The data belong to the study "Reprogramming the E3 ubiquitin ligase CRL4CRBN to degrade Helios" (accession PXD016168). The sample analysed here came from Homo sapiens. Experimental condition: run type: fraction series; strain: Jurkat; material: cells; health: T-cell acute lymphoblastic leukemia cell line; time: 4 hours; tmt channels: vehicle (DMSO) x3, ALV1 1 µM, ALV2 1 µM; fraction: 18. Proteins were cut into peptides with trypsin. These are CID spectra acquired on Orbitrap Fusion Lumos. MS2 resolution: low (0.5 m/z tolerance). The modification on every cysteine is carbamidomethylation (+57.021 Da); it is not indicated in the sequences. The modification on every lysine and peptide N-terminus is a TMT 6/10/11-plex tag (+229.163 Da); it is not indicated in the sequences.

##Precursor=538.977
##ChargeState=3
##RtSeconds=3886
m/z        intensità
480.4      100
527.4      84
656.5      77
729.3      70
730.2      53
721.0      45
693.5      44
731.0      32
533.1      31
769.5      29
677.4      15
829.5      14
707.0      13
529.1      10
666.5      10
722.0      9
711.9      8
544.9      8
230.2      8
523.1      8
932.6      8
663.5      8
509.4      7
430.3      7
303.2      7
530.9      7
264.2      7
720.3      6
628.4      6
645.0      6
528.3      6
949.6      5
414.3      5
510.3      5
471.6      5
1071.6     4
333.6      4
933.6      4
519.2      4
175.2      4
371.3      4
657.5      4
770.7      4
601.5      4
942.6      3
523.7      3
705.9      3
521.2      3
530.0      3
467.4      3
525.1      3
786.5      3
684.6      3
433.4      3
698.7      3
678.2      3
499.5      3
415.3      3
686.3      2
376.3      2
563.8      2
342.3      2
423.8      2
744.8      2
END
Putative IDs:
  PSIEIYRPPASR: 0.99
Elemental formula: C70[13C]4H120N19[15N]O20 | Matched intensity: 56% | From protein: Zinc finger CCCH domain-containing protein 14 (ZC3H14, Q6PJT7) | Protein's organism: Homo sapiens | Measured neutral mass: 1613.909 Da | Order not shown by the fragments: I3-E4, R7-P8, P9-A10
What each peak is:
175.2	y1
414.3	b2
430.3	y4
480.4	y8(2+)
499.5	a3
527.4	y5 or b3
533.1	parent-18(3+)
544.9	y9(2+) or b7(2+)
601.5	y10(2+)
628.4	a4
645.0	y11(2+)
656.5	b4
657.5	b4+i
666.5	y6-17
677.4	b10(2+)
711.9	b11-18(2+)
721.0	b11(2+)
769.5	b5
770.7	b5+i
829.5	y7-17
932.6	b6
933.6	b6+i
942.6	y8-17